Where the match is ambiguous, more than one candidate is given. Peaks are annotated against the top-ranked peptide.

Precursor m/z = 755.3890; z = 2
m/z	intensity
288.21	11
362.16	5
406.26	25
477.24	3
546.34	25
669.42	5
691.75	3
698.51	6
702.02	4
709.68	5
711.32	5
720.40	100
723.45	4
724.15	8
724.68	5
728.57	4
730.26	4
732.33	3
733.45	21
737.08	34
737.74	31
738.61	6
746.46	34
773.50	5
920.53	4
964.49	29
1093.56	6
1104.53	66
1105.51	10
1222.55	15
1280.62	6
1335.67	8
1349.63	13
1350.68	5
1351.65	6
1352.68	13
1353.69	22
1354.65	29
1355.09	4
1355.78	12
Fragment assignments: y(2) +LR = 288.21, y(4) +EE = 546.34, y(8) = 920.53, y(10) +PS = 1104.53, b(1) +(tmtpro)-T = 406.26, b(7) = 964.49, b(8) +E = 1093.56, b(9) +E = 1222.55, b(10) +L = 1335.67, precursor-H2O++ = 746.46, y(10) M+1 = 1105.51
Top candidate: (tmtpro)-TPSTTGDEELR
Probability: 0.99
Modified residues: a TMTpro tag on the N-terminus; Chemical formula: C56[13C]7H105N15[15N]2O25; Theoretical neutral mass: 1508.7643 Da; Cleavages seen: 6 of 10; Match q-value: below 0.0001; From protein: Phosphodiesterase/alkaline phosphatase D (KY5_2416, A0A291Q7M6); Location: 92-102; Protein's organism: Streptomyces formicae; Measured neutral mass: 1508.763 Da; Order not shown by the fragments: P2-S3, T4-D7

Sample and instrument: Species of origin: Streptomyces formicae. The proteins had been digested by trypsin. Setup: Orbitrap Eclipse, CID. Fragment masses are of low resolution, good to about 0.5 m/z.